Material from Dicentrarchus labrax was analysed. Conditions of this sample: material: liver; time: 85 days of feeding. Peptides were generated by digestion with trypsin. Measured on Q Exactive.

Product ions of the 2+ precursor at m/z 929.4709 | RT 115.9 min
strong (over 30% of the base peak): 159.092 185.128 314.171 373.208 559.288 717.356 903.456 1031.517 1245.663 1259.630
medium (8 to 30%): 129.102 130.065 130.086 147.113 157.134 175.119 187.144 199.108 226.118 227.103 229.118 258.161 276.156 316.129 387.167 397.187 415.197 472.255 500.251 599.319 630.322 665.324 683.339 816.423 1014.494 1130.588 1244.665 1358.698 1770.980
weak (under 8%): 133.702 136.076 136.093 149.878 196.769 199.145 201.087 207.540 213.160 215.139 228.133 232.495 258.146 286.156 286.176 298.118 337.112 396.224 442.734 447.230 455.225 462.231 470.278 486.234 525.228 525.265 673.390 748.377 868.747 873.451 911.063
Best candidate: LAEWVEVQSVSAWPEK, 0.99
Modifications: none | Elemental formula: C86H128N20O26 | Theoretical neutral mass: 1856.9309 Da | Matched intensity: 75% | Cleavages seen: 14 of 15 | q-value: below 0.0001 | From protein: Cytosolic non-specific dipeptidase (cndp2, A0A8C4GQR2) | Species: Dicentrarchus labrax | Order not shown by the fragments: L1-A2
Fragment assignments: 129.10 (y1-H2O) | 130.09 (y1-NH3) | 147.11 (y1) | 157.13 (a2) | 159.09 (Imm-W) | 185.13 (b2) | 199.11 (internal PE-CO) | 201.09 (internal AE) | 227.10 (internal PE) | 228.13 (internal VQ) | 229.12 (internal VE) | 258.15 (y2-H2O) | 258.16 (internal WV-CO) | 276.16 (y2) | 286.16 (internal WV) | 286.18 (a3) | 298.12 (internal EW-H2O) | 314.17 (b3) | 316.13 (internal EW) | 373.21 (y3) | 387.17 (internal AEW) | 397.19 (internal EWV-H2O) | 415.20 (internal EWV) | 472.26 (a4) | 486.23 (internal AEWV) | 500.25 (b4) | 559.29 (y4) | 599.32 (b5) | 630.32 (y5) | 717.36 (y6) | 816.42 (y7) | 903.46 (y8) | 1014.49 (y9-NH3) | 1031.52 (y9) | 1130.59 (y10) | 1259.63 (y11) | 1358.70 (y12)